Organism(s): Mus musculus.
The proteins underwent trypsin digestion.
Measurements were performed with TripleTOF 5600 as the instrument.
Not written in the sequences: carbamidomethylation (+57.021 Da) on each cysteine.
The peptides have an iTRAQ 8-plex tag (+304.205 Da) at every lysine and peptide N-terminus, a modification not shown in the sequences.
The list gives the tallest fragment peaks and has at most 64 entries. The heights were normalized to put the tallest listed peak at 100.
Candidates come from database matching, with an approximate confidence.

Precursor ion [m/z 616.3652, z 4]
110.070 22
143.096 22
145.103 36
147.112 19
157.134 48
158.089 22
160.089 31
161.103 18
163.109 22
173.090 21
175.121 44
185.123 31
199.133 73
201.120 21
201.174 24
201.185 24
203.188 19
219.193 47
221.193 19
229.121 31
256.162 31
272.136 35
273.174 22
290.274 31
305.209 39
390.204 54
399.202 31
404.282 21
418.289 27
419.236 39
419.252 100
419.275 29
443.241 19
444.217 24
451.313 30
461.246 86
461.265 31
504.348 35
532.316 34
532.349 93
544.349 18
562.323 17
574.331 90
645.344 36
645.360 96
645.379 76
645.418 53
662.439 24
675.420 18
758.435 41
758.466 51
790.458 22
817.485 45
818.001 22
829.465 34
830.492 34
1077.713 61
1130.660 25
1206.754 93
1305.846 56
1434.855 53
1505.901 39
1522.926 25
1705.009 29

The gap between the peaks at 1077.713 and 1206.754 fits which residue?
The gap is 129.041, which matches glutamate (E), residue mass 129.043.

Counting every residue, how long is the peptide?
It contains 17 residues.

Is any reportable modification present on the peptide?
No, there is none to report.

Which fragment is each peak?
y1 175.121, y3 390.204, y4 461.246, y5 574.331, y6 645.360, y7 758.466, b1 419.252, b2 532.349, b3 645.418, b4 1077.713, b5 1206.754, b6 1305.846, b7 1434.855, b8 1505.901, b9++ 817.485, b10 1705.009, y1-NH3 158.089, y2-NH3 272.136, y4-H2O 443.241, y4-NH3 444.217, a2 504.348, internal AT 173.090, internal ALA 256.162, internal KEVE 790.458, tag ion 305.209

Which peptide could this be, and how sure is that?
NILKEVEAQALALATNR
Confidence: confident, 99%